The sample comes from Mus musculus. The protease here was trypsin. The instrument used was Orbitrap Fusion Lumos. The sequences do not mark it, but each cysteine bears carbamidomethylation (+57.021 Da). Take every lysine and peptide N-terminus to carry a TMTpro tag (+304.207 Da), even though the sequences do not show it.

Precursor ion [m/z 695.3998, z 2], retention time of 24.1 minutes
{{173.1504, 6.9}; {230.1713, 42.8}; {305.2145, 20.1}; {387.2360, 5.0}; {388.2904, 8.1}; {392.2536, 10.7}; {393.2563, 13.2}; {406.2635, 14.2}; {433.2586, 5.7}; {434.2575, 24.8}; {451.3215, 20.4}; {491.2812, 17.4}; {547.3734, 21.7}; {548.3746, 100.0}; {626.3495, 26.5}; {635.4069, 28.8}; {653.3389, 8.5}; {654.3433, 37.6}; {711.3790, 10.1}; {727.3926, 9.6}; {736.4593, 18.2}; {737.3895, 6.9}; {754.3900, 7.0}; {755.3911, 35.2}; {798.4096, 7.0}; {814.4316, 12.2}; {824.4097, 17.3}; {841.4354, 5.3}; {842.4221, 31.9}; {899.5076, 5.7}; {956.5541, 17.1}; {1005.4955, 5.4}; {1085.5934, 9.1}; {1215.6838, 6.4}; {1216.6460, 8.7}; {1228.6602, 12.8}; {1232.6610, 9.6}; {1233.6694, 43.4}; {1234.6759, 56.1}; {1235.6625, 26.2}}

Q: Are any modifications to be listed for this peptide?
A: No, none to report.

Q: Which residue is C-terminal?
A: Lysine, K.

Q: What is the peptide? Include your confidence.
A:
1. EGYTSPK, probability 0.99

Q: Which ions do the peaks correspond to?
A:
* 305.21 = intact tag
* 406.26 = a1
* 434.26 = b1
* 451.32 = y1
* 491.28 = b2
* 548.37 = y2
* 626.35 = a3
* 635.41 = y3
* 654.34 = b3
* 727.39 = a4
* 736.46 = y4
* 737.39 = b4-H2O
* 755.39 = b4
* 814.43 = a5
* 824.41 = b5-H2O
* 842.42 = b5
* 899.51 = y5

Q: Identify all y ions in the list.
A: y1, y2, y3, y4 and y5.